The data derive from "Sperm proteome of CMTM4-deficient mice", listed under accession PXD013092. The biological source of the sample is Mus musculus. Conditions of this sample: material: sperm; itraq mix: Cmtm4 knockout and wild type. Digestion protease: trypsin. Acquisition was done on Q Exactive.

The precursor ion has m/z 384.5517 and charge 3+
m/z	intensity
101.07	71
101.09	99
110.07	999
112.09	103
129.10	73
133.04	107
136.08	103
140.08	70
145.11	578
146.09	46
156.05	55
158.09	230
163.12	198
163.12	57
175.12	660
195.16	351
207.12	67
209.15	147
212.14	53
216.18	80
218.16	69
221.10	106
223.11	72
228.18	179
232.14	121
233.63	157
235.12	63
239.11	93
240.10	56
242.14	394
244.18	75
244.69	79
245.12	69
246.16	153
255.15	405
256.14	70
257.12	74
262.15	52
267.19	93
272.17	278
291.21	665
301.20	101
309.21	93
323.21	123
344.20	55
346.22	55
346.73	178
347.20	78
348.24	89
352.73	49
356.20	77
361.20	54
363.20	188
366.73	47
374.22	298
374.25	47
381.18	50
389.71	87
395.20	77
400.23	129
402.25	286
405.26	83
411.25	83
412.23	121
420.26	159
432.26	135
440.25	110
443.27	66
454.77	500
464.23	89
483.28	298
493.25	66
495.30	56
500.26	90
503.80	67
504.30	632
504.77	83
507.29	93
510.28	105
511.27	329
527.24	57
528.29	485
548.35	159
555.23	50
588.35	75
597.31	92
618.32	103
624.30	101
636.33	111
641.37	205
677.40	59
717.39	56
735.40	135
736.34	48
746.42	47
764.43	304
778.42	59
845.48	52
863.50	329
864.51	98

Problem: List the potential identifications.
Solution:
- [iTRAQ4plex]-TQHIQQPR | confident, 99%

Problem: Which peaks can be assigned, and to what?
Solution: y1 (175.12), y2 (272.17), y3 (400.23), y4 (528.29), y5 (641.37), y6 (778.42), b1 (246.16), b2 (374.22), b3 (511.27), b3(2+) (256.14), y1-NH3 (158.09), y2-NH3 (255.15), y4-H2O (510.28), b2-H2O (356.20), b5-NH3 (735.40), a1 (218.16), a2 (346.22), a3 (483.28), imm. Q (101.07), imm. H (110.07), imm. R-NH3 (112.09), intact tag (145.11)

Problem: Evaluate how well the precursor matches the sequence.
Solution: That is an error of +0.3 ppm, since the calculated m/z is 384.5516.

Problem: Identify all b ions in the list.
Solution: b1, b2 and b3.

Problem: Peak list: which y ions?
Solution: y1, y2, y3, y4, y5 and y6.